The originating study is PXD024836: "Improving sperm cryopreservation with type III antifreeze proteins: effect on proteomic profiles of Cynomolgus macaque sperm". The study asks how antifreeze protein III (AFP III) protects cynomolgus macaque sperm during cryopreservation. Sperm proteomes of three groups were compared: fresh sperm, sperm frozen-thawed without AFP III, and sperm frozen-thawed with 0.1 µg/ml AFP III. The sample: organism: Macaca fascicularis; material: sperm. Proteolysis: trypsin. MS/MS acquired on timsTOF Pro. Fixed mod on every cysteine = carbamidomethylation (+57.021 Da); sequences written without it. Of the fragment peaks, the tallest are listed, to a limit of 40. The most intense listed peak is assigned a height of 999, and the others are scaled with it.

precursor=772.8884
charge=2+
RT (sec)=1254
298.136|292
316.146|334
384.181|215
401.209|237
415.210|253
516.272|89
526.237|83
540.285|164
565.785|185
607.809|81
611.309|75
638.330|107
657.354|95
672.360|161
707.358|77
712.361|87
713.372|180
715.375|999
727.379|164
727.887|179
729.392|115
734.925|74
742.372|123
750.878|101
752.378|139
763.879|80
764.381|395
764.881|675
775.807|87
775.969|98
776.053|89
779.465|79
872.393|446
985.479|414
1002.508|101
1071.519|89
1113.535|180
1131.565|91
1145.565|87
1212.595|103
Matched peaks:
- 401.21: y3
- 729.39: y6
- 1002.51: y8
- 565.79: y9++
- 715.38: y12++
- 316.15: b3
- 415.21: b4
- 384.18: y3-NH3
- 540.29: y4-NH3
- 712.36: y6-NH3
- 872.39: y7-NH3
- 985.48: y8-NH3
- 1113.54: y9-NH3
- 1212.60: y10-NH3
- 298.14: b3-H2O
- 763.88: parent-H2O++
- 764.38: parent-NH3++
- 764.88: parent-NH3++ isotope
Top hit: DSIVQLCTARPER (0.99)
Modifications: only the fixed ones; Calculated monoisotopic mass: 1543.7777 Da; Mass error: -10.0 ppm; Backbone bonds with an ion: 6 of 12; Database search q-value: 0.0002; Precursor neutral mass: 1543.762 Da; Order not shown by the fragments: S2-I3, L6-C7, T8-R10, P11-R13